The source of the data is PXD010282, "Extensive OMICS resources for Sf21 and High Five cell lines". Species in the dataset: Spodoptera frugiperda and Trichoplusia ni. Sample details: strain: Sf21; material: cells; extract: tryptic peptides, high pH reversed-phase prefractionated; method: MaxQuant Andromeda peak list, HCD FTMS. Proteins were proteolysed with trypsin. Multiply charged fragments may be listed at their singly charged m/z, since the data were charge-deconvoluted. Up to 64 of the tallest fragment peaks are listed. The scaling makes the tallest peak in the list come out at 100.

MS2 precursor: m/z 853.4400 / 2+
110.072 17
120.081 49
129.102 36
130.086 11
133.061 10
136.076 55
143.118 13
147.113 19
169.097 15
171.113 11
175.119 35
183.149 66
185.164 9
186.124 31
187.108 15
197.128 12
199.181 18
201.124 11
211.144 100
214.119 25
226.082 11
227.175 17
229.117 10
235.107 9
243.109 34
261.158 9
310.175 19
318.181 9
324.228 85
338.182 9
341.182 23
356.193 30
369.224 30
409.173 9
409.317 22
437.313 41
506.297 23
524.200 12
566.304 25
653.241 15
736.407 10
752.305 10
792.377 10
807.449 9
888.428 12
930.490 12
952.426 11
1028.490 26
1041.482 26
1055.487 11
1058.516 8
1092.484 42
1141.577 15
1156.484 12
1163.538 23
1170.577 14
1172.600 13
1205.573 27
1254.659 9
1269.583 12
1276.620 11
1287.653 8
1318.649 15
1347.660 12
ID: LPILLGM[+15.9949]SLVEDM[+15.9949]DK
Match probability: 99%
Elemental formula: C74H128N16O25S2
Calculated monoisotopic mass: 1704.8678 Da
Precursor error: -1.4 ppm
Bonds covered: 10 of 14
Residues whose order the peaks leave open: L1-P2, G6-M7, S8-L9, M13-D14
Fragment annotation:
* 211.144 = b2
* 324.228 = b3
* 183.149 = a2
* 1092.484 = y10-CH4SO
* 437.313 = b4
* 129.102 = y1-H2O
* 1205.573 = y11-CH4SO
* 409.317 = a4
* 147.113 = y1
* 1318.649 = y12-CH4SO
* 653.241 = y5
* 1156.484 = y10
* 524.200 = y4
* 888.428 = y8-CH4SO
* 1269.583 = y11
* 130.086 = y1-NH3
* 952.426 = y8
* 752.305 = y6
* 409.173 = y3